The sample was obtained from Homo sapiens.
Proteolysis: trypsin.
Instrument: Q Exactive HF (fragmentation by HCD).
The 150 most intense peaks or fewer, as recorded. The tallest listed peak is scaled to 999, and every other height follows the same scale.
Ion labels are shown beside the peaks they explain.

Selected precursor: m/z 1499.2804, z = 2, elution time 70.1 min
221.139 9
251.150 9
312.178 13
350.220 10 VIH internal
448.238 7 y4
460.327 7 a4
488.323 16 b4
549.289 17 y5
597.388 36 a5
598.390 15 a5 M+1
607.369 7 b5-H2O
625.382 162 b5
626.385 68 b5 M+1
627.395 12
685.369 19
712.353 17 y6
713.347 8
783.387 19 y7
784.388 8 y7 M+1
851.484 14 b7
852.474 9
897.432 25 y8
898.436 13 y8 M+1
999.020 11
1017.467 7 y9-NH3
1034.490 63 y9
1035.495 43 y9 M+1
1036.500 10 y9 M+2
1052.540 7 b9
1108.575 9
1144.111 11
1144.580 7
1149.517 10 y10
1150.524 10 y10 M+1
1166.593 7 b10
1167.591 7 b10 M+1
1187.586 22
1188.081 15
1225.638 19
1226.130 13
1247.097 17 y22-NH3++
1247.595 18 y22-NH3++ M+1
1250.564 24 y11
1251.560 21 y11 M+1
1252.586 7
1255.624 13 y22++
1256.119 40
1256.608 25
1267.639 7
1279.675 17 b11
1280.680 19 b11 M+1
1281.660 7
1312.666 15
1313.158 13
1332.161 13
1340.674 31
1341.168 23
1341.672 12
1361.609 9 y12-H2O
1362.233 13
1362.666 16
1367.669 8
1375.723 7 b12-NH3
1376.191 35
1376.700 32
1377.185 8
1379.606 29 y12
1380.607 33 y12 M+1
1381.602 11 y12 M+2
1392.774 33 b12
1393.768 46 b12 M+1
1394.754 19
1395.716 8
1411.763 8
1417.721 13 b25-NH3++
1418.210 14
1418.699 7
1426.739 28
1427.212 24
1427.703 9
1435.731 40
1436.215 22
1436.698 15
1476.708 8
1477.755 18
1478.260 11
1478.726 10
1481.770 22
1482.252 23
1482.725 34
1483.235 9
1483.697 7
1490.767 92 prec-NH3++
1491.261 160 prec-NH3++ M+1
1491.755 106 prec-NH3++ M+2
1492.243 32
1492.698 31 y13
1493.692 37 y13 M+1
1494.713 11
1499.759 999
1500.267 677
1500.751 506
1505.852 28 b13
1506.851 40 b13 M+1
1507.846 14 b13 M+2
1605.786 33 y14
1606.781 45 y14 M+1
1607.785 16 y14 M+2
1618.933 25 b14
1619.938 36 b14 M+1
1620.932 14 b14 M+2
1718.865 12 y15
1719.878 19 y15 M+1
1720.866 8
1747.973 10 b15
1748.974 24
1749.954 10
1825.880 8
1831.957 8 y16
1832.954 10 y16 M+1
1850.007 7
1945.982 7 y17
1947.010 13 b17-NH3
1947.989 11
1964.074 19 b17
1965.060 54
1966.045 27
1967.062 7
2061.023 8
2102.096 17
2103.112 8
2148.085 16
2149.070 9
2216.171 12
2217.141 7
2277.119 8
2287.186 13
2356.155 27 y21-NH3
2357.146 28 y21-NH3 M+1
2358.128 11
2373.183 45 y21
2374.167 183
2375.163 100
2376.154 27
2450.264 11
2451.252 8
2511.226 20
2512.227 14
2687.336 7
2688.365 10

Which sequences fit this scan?
KFVIHPESNNLIIIETDHNAYTEATK [0.99]